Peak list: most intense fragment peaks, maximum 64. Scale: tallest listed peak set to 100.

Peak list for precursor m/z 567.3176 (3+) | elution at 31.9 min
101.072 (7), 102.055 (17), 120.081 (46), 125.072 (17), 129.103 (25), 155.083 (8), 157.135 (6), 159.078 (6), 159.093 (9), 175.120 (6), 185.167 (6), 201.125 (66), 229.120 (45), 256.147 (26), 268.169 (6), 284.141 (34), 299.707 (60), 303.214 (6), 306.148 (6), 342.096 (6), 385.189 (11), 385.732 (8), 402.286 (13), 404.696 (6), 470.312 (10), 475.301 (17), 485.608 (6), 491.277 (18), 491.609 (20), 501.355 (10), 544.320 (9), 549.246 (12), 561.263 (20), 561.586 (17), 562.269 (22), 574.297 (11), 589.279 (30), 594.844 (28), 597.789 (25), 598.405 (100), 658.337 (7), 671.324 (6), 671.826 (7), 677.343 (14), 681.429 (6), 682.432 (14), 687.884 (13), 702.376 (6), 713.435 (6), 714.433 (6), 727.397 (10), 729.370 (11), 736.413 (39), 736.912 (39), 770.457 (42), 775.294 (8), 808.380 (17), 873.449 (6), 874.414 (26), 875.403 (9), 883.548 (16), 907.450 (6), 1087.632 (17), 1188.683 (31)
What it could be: {"VEPWTGFLGDPVVRK": "99%"}
Modified residues: none; Elemental formula: C80H122N20O21; Bonds covered: 11 of 14; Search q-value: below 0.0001; Protein's organism: Acididesulfobacillus acetoxydans; Measured neutral mass: 1698.931 Da; Order taken from the database: V1-E2, G6-F7, R14-K15
Fragment annotation: 102.055 (E immonium), 120.081 (F immonium), 129.103 (y1-H2O), 159.078 (TG internal), 159.093 (W immonium), 201.125 (a2), 229.120 (b2), 256.147 (PW-CO internal), 284.141 (PW internal), 299.707 (y5++), 303.214 (y2), 306.148 (TGF internal), 385.189 (PWT internal), 385.732 (y7++), 402.286 (y3), 491.277 (y13+++), 491.609 (y13+++ isotope), 501.355 (y4), 544.320 (y10++), 589.279 (PWTGF internal), 594.844 (y11++), 598.405 (y5), 687.884 (y12++), 713.435 (y6), 736.413 (y13++), 736.912 (y13++ isotope), 770.457 (y7), 883.548 (y8), 1087.632 (y10), 1188.683 (y11)

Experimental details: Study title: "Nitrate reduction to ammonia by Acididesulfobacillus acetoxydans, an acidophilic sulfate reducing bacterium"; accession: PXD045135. Species: Acididesulfobacillus acetoxydans. Acididesulfobacillus acetoxydans, an acidophilic sulfate reducer, was grown with nitrate or sulfate as electron acceptor to find enzymes of dissimilatory nitrate reduction to ammonium. Comparative proteomics of four biological replicates per condition was performed. Conditions of this sample: strain: DSM 29876; material: cells; medium: anoxic basal medium with glycerol and yeast extract; time: mid-exponential phase; treatment: sulfate as electron acceptor (20 mM sulfate). Proteolytic enzyme: trypsin. Measured on Orbitrap Exploris 480 (HCD).